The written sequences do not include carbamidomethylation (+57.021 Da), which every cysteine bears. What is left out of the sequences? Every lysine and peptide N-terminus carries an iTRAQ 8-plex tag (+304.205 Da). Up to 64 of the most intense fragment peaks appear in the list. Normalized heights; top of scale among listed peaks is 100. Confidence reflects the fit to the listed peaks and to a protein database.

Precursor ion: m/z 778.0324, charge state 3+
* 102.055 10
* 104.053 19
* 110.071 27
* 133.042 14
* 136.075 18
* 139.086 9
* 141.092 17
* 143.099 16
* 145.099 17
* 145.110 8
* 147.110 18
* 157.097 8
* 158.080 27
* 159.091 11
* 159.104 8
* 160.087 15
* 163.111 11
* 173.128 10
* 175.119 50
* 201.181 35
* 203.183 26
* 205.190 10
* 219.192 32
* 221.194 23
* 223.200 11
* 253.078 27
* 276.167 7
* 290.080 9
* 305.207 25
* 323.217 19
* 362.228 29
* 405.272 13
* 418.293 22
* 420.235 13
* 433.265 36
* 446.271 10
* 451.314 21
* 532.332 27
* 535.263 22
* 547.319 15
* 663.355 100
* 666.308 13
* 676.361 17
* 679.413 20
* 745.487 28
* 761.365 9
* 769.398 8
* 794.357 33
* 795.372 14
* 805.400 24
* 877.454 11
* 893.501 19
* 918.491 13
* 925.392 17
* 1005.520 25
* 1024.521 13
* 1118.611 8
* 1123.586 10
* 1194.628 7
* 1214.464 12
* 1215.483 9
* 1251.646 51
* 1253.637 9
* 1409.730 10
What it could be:
  DDMQMCELSLEETGLTR - firm
PTMs: only the fixed ones
Calculated monoisotopic mass: 2331.0699 Da
Matched intensity: 26%
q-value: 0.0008
From protein: Putative myosin heavy chain 95F isoform X2 (C7M84_005682, A0A423TH04)
Position in protein: 75-91
Species: Penaeus vannamei
Observed mass: 2331.075 Da
Order taken from the database: C6-E7, G14-L15
Peak annotations: 175.119: y_1 +R | 276.167: y_2 +T | 446.271: y_4 +GL | 547.319: y_5 +T | 676.361: y_6 +E | 805.400: y_7 +E | 918.491: y_8 +L | 1005.520: y_9 +S | 1118.611: y_10 +L | 420.235: b_1 +D | 535.263: b_2 +D | 666.308: b_3 +M | 794.357: b_4 +Q | 925.392: b_5 +M | 1214.464: b_7 +CE | 102.055: E immonium | 104.053: M immonium | 133.042: C(cam) immonium

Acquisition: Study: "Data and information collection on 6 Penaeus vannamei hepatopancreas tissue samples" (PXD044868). The sample analysed here came from Penaeus vannamei. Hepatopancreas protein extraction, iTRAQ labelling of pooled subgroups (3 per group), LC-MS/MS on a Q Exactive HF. Sample conditions: material: hepatopancreas; treatment: white spot syndrome virus infection; time: 12 h post infection. The enzyme used for digestion was trypsin. Instrument of acquisition: Q Exactive HF.